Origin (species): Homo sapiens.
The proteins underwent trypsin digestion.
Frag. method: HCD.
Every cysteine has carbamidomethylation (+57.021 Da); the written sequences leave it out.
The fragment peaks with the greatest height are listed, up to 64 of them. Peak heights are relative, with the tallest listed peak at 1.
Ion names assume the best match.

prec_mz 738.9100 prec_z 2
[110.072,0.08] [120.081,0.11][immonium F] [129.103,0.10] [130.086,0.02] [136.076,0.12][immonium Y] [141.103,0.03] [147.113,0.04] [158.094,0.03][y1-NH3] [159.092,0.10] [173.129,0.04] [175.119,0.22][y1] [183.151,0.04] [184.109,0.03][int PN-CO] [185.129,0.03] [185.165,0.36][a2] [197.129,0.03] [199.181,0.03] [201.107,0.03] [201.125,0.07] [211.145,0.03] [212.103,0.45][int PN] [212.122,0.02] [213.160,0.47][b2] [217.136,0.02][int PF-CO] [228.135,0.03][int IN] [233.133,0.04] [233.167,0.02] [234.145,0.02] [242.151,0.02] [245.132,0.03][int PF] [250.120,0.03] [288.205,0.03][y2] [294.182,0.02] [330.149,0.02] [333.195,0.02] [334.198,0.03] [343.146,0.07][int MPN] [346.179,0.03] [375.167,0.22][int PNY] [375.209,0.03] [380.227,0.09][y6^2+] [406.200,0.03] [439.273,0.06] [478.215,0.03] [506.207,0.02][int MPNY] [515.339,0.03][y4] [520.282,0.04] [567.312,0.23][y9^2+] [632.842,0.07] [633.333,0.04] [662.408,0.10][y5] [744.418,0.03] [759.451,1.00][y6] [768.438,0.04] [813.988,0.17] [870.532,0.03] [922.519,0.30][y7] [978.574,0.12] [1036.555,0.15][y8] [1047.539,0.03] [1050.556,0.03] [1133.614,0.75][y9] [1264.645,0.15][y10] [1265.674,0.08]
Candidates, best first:
1. LVMPNYPFINIR (99%)
Modifications: none; Calculated mass: 1475.7959 Da; Cleavages seen: 9 of 11; Protein's organism: Homo sapiens; Residues whose order the peaks leave open: L1-V2, I9-N10